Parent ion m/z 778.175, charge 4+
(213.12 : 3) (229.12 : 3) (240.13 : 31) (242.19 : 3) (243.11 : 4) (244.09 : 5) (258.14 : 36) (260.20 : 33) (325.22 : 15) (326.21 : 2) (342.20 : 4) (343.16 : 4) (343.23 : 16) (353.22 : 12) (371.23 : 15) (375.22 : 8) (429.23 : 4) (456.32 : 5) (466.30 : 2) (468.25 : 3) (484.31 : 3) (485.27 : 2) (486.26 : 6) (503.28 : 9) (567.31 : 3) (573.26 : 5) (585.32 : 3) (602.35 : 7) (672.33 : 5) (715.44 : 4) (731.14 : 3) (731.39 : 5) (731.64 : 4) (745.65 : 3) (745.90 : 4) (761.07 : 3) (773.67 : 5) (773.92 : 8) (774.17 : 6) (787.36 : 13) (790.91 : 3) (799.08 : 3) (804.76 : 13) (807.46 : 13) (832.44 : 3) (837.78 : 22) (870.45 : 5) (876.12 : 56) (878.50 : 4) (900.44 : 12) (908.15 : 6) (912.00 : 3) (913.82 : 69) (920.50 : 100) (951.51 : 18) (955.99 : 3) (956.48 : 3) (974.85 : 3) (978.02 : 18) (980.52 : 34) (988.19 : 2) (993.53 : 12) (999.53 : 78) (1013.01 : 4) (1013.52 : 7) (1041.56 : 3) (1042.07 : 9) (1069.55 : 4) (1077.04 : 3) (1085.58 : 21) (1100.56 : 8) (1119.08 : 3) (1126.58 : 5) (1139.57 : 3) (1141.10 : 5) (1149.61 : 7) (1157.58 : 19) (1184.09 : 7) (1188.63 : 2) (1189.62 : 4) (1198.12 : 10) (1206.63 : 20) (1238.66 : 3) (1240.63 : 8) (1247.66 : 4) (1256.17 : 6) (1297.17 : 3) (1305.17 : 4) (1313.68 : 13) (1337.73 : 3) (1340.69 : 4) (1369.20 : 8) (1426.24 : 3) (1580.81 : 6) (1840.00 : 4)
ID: IGSLIDVNQSKDPEGLRVFYYLVQDLK (0.99)
Modified residues: none
Molecular formula: C142H225N35O43
Calculated mass: 3108.6496 Da
Intensity explained: 77%
Cleavages seen: 21 of 26
Measured neutral mass: 3108.671 Da
Assigned peaks: int. ID = 229.12; b3-H2O = 240.13; y2-H2O = 242.19; int. NQ = 243.11; int. QD = 244.09; b3 = 258.14; y2 = 260.20; int. LID = 342.20; int. VQD = 343.16; a4 = 343.23; b4-H2O = 353.22; b4 = 371.23; y3 = 375.22; int. SLID = 429.23; a5 = 456.32; b5-H2O = 466.30; b5 = 484.31; y4-H2O = 485.27; y4-NH3 = 486.26; y4 = 503.28; y5-NH3 = 585.32; y5 = 602.35; y6 = 715.44; precursor-H2O^4 = 773.67; precursor-NH3^4 = 773.92; precursor-NH3^4 isotope = 774.17; b21^3 = 799.08; y20^3 = 804.76; y13^2 = 807.46; y21^3 = 837.78; y22^3 = 876.12; y7 = 878.50; y23^3 = 913.82; y15^2 = 920.50; y24^3 = 951.51; y16^2 = 978.02; y25^3 = 980.52; y26^3 = 999.53; y8 = 1041.56; y17^2 = 1042.07; y18^2 = 1085.58; y19-NH3^2 = 1141.10; y19^2 = 1149.61; y9 = 1188.63; b21^2 = 1198.12; y20^2 = 1206.63; y21-NH3^2 = 1247.66; y21^2 = 1256.17; y22-NH3^2 = 1305.17; y22^2 = 1313.68; y15 = 1840.00

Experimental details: The sample originates from Homo sapiens. The sample: strain: HEK293T; material: cells; treatment: MAGED2 R446C bait; genotype: MAGED2 R446C. The digest was prepared with trypsin. Dissociation method: HCD.